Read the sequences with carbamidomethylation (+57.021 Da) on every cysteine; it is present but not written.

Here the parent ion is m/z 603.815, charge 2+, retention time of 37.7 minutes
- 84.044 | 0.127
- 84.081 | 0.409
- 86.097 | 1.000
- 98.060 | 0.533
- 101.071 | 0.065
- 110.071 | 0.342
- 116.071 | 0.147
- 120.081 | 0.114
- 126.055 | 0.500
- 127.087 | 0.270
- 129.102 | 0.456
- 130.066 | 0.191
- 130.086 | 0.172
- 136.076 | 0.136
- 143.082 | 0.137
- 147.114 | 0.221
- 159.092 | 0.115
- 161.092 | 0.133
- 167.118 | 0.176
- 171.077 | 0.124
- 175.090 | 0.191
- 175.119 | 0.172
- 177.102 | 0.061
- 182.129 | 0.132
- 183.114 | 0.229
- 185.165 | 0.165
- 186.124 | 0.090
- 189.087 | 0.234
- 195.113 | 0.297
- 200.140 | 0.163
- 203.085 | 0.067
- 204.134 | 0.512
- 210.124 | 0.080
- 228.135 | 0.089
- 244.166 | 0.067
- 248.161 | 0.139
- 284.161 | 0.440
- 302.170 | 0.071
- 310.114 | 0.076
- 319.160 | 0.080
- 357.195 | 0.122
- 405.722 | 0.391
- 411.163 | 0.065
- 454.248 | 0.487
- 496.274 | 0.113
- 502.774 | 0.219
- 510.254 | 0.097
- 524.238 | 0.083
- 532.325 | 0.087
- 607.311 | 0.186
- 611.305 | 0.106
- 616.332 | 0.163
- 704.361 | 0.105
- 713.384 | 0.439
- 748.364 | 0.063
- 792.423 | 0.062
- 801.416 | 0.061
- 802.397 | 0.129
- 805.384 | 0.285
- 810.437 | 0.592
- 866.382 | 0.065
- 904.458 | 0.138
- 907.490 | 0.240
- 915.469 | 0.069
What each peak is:
y8	810.44
y2	204.13
y9++	454.25
y1-H2O	129.10
y7	713.38
imm K-NH3	84.08
y8++	405.72
y9	907.49
y1	147.11
y10++	502.77
a2	175.09
PPPTVD internal	607.31
y1-NH3	130.09
y6	616.33
y7++	357.20
PPTVD internal	510.25
y2-H2O	186.12
y3	319.16
b2	203.09
y8-H2O	792.42
Candidate sequences:
1) AMPPPPPTVDGK [almost certain, 99%]
Mods: none
Molecular formula: C54H87N13O16S
Calculated mass: 1205.6114 Da
Intensity explained: 40%
Observed mass: 1205.615 Da

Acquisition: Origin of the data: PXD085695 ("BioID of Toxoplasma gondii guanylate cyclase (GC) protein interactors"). Origin (species): Toxoplasma gondii RH. Recorded for this sample: strain: RH; material: tachyzoites (purified from human foreskin fibroblasts); treatment: biotin 160 µM; time: 18 h; medium: D10 medium on human foreskin fibroblasts; extract: streptavidin pull-down of biotinylated proteins, on-bead trypsin digest. Proteins were cut into peptides with trypsin. Tandem mass spectra were obtained on Q Exactive.